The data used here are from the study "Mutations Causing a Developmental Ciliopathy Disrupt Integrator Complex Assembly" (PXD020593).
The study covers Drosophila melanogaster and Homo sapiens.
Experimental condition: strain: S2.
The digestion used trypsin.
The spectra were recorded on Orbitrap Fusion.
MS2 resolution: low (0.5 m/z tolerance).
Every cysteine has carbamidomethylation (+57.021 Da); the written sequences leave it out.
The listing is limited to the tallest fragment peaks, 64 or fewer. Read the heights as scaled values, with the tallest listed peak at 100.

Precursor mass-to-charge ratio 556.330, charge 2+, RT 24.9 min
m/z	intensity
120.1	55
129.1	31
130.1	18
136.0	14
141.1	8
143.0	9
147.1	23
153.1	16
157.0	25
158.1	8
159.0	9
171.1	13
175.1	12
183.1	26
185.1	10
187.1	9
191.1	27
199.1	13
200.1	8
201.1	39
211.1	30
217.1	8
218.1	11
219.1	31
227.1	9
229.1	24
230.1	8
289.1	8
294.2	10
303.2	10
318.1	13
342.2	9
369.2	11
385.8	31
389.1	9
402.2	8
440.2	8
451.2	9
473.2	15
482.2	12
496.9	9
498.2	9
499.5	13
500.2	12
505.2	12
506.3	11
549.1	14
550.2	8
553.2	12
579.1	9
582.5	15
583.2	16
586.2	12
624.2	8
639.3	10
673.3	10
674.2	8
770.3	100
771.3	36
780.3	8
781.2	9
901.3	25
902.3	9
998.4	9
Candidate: LPMPSAILAAK
Match probability: 0.99
Mods: none | Formula: C51H90N12O13S | Matched intensity: 42% | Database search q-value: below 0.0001 | Neutral mass: 1110.645 Da
Ions assigned: [(770.3, "y8"), (201.1, "y2-NH3"), (771.3, "y8 iso1"), (385.8, "y8^2+"), (129.1, "y1-H2O"), (211.1, "b2"), (183.1, "a2"), (901.3, "y9"), (147.1, "y1"), (586.2, "y6"), (218.1, "y2"), (673.3, "y7"), (498.2, "y5-NH3 or a5"), (451.2, "y9^2+"), (902.3, "y9 iso1"), (998.4, "y10"), (342.2, "b3"), (402.2, "y4"), (289.1, "y3")]